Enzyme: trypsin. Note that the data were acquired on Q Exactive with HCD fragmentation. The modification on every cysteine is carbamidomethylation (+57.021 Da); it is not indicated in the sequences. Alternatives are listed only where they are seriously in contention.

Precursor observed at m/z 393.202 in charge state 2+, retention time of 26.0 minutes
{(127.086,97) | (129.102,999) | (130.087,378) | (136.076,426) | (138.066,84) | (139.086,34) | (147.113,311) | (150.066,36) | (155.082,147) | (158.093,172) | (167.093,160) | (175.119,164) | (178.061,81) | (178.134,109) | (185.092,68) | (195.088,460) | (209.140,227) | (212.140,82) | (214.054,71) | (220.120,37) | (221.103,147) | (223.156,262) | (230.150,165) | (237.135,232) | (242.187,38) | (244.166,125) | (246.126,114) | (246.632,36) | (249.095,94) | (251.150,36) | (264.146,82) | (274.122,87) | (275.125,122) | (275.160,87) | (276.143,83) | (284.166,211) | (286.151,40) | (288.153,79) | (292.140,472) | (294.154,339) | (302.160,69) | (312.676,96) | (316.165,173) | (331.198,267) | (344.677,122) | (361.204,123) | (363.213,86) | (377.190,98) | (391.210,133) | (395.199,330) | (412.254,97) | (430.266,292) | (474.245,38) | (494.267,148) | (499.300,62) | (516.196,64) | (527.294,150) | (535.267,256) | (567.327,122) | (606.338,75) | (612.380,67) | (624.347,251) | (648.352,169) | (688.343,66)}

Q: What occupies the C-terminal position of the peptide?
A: It is lysine (K).

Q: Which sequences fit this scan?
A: PGHVTM(ox)K (prob. 0.99)

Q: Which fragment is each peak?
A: a2 (127.086), y1-H2O (129.102), y1-NH3 (130.087), y1 (147.113), b2 (155.082), y2-CH4SO (230.150), b5²⁺ (246.632), a3 (264.146), y5-CH4SO²⁺ (284.166), b3 (292.140), y2 (294.154), y6-CH4SO²⁺ (312.676), y5²⁺ (316.165), y3-CH4SO (331.198), y6²⁺ (344.677), precursor-CH4SO²⁺ (361.204), a4 (363.213), y3-H2O (377.190), b4 (391.210), y3 (395.199), y4-CH4SO (430.266), b5-H2O (474.245), y4 (494.267), y5-CH4SO (567.327), y6-CH4SO (624.347), y6 (688.343)

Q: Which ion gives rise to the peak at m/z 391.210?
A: m/z 391.210 is b4: the first 4 residues (PGHV), charge 1+.

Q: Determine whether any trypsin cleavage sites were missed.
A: No missed sites.

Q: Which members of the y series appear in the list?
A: y1, y2, y3, y4, y5 and y6.

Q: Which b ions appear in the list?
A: b2, b3, b4 and b5.